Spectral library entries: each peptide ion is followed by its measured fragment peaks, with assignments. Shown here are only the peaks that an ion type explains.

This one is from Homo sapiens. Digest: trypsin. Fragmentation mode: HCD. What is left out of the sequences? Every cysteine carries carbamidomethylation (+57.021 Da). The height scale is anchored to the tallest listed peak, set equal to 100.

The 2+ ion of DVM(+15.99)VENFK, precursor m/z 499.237
120.081 ... 4 <F immonium> | 129.102 ... 9 <y(1)-H2O+> | 147.112 ... 7 <y(1)+> |
187.107 ... 100 <a(2)+> | 215.101 ... 21 <b(2)+> | 219.115 ... 6 <internal VM(+15.99)-CO> |
247.109 ... 8 <internal VM(+15.99)> | 294.179 ... 5 <y(2)+> | 298.137 ... 5 <b(3)-CH4SO+> |
343.159 ... 5 <internal VEN> | 360.187 ... 23 <y(6)-CH4SO++> | 362.135 ... 17 <b(3)+> |
392.190 ... 5 <y(6)++> | 408.221 ... 8 <y(3)+> | 467.235 ... 16 <precursor-CH4SO++> |
519.254 ... 4 <y(4)-H2O+> | 537.266 ... 17 <y(4)+> | 636.333 ... 53 <y(5)+> |
719.373 ... 30 <y(6)-CH4SO+> | 765.358 ... 6 <y(6)-H2O+> | 783.369 ... 56 <y(6)+>
Confidence in the match: 0.99

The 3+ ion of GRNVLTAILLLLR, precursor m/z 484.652
158.093 ... 11 <y(1)-NH3+> | 173.092 ... 3 <internal TA> | 175.119 ... 65 <y(1)+> |
197.103 ... 4 <b(2)-NH3+> | 199.181 ... 35 <internal IL-CO> | 227.175 ... 40 <internal IL> |
271.177 ... 22 <y(2)-NH3+> | 288.202 ... 23 <y(2)+> | 328.171 ... 13 <b(3)+> |
340.258 ... 8 <internal ILL> | 347.705 ... 4 <b(7)-H2O++> | 356.708 ... 3 <b(7)++> |
384.260 ... 13 <y(3)-NH3+> | 399.247 ... 20 <a(4)+> | 401.287 ... 55 <y(3)+> |
427.241 ... 22 <b(4)+> | 512.331 ... 8 <a(5)+> | 514.371 ... 100 <y(4)+> |
540.322 ... 14 <b(5)+> | 613.376 ... 9 <a(6)+> | 623.363 ... 21 <b(6)-H2O+> |
627.454 ... 100 <y(5)+> | 641.373 ... 23 <b(6)+> | 684.415 ... 41 <a(7)+> |
694.391 ... 4 <b(7)-H2O+> | 712.409 ... 78 <b(7)+> | 740.540 ... 18 <y(6)+> |
797.502 ... 27 <a(8)+> | 807.484 ... 3 <b(8)-H2O+> | 811.574 ... 12 <y(7)+> |
825.496 ... 35 <b(8)+> | 910.579 ... 4 <a(9)+> | 912.621 ... 14 <y(8)+> |
938.573 ... 12 <b(9)+>
Confidence in the match: 0.99

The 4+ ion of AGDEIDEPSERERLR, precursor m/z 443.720
101.071 ... 24 <a(2)+> | 102.055 ... 28 <E immonium> | 129.066 ... 40 <b(2)+> |
145.061 ... 8 <internal GD-CO> | 157.108 ... 7 <y(1)-H2O+> | 173.055 ... 28 <internal GD> |
175.119 ... 25 <y(1)+> | 199.070 ... 8 <internal SE-H2O> | 217.081 ... 27 <internal SE> |
244.092 ... 15 <b(3)+> | 245.076 ... 35 <internal DE> | 302.097 ... 22 <internal GDE> |
348.196 ... 39 <y(8)+++> | 365.229 ... 8 <y(5)++> | 391.210 ... 51 <y(9)+++> |
429.553 ... 27 <y(10)+++> | 467.247 ... 32 <y(11)+++> | 510.261 ... 24 <y(12)+++> |
512.786 ... 9 <y(8)-H2O++> | 513.279 ... 23 <y(8)-NH3++> | 521.790 ... 64 <y(8)++> |
548.605 ... 20 <y(13)+++> | 548.937 ... 29 <y(13)+++ isotope> | 567.610 ... 36 <y(14)+++> |
567.944 ... 50 <y(14)+++ isotope> | 577.307 ... 17 <y(9)-H2O++> | 577.801 ... 18 <y(9)-NH3++> |
586.310 ... 59 <y(9)++> | 634.817 ... 11 <y(10)-H2O++> | 635.314 ... 28 <y(10)-NH3++> |
643.825 ... 100 <y(10)++> | 691.854 ... 13 <y(11)-NH3++> | 700.367 ... 43 <y(11)++> |
755.878 ... 7 <y(12)-H2O++> | 756.383 ... 10 <y(12)-H2O++ isotope> | 764.886 ... 12 <y(12)++>
Confidence in the match: 0.99

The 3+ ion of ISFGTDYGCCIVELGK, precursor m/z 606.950
102.055 ... 21 <E immonium> | 120.081 ... 61 <F immonium> | 129.102 ... 32 <y(1)-H2O+> |
130.086 ... 15 <y(1)-NH3+> | 133.043 ... 70 <C(cam) immonium> | 136.075 ... 100 <Y immonium> |
147.113 ... 27 <y(1)+> | 173.128 ... 26 <a(2)+> | 183.112 ... 13 <b(2)-H2O+> |
185.164 ... 75 <internal IV-CO> | 186.123 ... 13 <y(2)-H2O+> | 187.107 ... 13 <y(2)-NH3+> |
201.123 ... 42 <b(2)+> | 204.134 ... 62 <y(2)+> | 207.112 ... 13 <internal SF-CO> |
213.159 ... 30 <internal IV> | 218.059 ... 9 <internal GC> | 229.117 ... 18 <internal VE> |
235.105 ... 10 <internal SF> | 317.218 ... 56 <y(3)+> | 342.203 ... 12 <internal IVE> |
421.171 ... 17 <internal FGTD> | 428.249 ... 18 <y(4)-H2O+> | 446.261 ... 42 <y(4)+> |
489.741 ... 14 <y(8)++> | 502.232 ... 10 <internal CIVE> | 545.328 ... 78 <y(5)+> |
603.278 ... 9 <b(6)-H2O+> | 621.286 ... 31 <b(6)+> | 658.412 ... 42 <y(6)+> |
766.331 ... 8 <b(7)-H2O+> | 818.443 ... 55 <y(7)+> | 1035.492 ... 16 <y(9)+>
Confidence in the match: 0.99